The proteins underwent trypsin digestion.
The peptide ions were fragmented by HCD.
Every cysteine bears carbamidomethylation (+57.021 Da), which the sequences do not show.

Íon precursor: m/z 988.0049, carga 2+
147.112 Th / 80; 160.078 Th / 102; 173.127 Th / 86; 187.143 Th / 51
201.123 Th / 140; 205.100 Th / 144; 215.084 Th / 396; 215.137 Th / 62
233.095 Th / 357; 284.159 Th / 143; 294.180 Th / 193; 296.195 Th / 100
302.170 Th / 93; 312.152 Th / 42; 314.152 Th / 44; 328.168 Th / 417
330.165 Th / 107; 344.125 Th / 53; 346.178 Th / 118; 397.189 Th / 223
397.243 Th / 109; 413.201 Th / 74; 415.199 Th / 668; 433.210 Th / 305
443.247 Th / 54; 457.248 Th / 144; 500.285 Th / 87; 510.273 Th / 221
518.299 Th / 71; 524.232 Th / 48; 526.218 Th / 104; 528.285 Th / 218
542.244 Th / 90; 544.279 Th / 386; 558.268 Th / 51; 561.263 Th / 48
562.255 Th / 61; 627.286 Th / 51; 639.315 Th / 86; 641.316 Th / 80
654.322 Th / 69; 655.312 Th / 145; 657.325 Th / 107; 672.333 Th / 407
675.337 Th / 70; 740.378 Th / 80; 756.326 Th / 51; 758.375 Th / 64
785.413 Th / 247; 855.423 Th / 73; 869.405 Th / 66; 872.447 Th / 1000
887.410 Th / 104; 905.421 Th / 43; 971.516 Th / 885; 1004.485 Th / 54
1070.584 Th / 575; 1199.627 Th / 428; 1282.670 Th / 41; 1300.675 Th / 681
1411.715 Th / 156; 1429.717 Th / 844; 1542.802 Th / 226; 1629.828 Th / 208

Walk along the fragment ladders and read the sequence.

The neutral mass is 1973.995 Da for the 2+ precursor at m/z 988.0049.

For the y series, read from the C-terminus and start from water plus a proton (19.018):
y1 147.112: +128.094 = K
y2 294.180: +147.068 = F
y3 457.248: +163.068 = Y
y4 544.279: +87.031 = S
y5 672.333: +128.054 = Q
y6 785.413: +113.080 = L/I
y7 872.447: +87.034 = S
y8 971.516: +99.069 = V
y9 1070.584: +99.068 = V
y10 1199.627: +129.043 = E
y11 1300.675: +101.048 = T
y12 1429.717: +129.042 = E
y13 1542.802: +113.085 = L/I
y14 1629.828: +87.026 = S
From the last y ion to the whole peptide (MH+): 345.17 = a gap that this step does not resolve

Beginning at a proton (1.007), read the b ions from the N-terminus:
b2 233.095: +232.088 = perhaps M + T (order unknown)
b3 346.178: +113.083 = L/I
b4 433.210: +87.032 = S
b6 675.337: +242.127 = perhaps E + L/I, or K + N (order unknown)
b8 905.421: +230.084 = perhaps E + T (order unknown)
b9 1004.485: +99.064 = V

Result: [gap 232.088]LSLETEVVSLQSYFK, incomplete where a mass is shown. L = Leu or Ile.

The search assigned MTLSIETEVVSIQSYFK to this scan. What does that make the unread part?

232.088 = MT (calculated 232.088)
Peptide mass: 1974.002 Da (calculated).

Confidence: near certain
Fragment assignments:
- 872.447: y7
- 971.516: y8
- 1429.717: y12
- 1300.675: y11
- 415.199: b4-H2O
- 1070.584: y9
- 1199.627: y10
- 328.168: b3-H2O
- 672.333: y5
- 215.084: b2-H2O
- 544.279: y4
- 233.095: b2
- 433.210: b4
- 785.413: y6
- 1542.802: y13
- 528.285: b5-H2O
- 1629.828: y14
- 294.180: y2
- 1411.715: y12-H2O
- 655.312: y5-NH3
- 205.100: a2
- 457.248: y3
- 284.159: int(TLS-H2O)
- 201.123: int(LS)
- 346.178: b3
- 330.165: int(SIE)
- 657.325: b6-H2O
- 887.410: b8-H2O
- 302.170: int(TLS)
- 173.127: int(LS-CO)
- 147.112: y1
- 855.423: y7-NH3
- 675.337: b6
- 654.322: y5-H2O
- 758.375: b7-H2O
- 215.137: int(TL)
- 443.247: int(LSIE)
- 1004.485: b9
- 187.143: int(TL-CO)
- 905.421: b8
- 312.152: int(SIE-H2O)
- 1282.670: y11-H2O